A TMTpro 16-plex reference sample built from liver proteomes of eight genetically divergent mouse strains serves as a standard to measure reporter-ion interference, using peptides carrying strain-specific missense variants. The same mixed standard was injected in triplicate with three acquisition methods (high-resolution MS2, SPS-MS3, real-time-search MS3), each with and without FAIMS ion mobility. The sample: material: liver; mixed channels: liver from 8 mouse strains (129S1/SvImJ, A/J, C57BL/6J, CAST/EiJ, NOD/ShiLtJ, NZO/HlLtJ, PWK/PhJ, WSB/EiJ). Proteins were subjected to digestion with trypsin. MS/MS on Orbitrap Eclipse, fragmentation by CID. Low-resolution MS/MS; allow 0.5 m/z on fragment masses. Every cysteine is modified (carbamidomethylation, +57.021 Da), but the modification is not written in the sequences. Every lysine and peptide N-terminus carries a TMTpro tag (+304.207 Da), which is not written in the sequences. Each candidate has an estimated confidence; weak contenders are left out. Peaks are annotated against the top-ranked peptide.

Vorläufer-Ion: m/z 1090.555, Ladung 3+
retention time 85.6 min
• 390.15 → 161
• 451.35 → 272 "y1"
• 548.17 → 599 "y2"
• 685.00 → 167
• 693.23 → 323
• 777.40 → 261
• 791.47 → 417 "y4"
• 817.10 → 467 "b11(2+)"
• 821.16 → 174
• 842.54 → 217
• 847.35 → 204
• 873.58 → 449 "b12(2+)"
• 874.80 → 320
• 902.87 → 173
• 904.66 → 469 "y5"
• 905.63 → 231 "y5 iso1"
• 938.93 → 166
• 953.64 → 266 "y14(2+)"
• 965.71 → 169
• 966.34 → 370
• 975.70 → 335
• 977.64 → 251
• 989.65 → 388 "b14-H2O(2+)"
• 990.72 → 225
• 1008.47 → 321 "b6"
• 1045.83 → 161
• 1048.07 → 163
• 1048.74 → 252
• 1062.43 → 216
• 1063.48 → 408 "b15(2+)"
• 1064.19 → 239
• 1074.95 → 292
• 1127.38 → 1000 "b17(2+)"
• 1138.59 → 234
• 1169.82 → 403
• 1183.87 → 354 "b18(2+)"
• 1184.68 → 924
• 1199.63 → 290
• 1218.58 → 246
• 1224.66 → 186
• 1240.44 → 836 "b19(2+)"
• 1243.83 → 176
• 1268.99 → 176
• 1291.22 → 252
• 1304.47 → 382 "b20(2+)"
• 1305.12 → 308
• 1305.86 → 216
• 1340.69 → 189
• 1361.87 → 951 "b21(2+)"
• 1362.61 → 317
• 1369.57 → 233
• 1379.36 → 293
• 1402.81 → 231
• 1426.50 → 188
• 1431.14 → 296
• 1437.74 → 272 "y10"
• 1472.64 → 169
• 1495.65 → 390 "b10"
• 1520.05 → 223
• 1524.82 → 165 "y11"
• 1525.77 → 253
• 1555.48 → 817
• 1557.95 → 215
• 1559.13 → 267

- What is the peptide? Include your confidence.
  1. SPWSMDENLMHISYEAGILENPK (prob. 99%)

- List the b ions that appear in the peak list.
  b6, b10, b11, b12, b15, b17, b18, b19, b20 and b21.

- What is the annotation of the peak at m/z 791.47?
  The peak at m/z 791.47 is y4: the last 4 residues (ENPK), charge 1+.

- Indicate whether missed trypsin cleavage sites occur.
  It has none.

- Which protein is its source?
  Argininosuccinate synthase (Ass1, P16460), residues 177 to 199.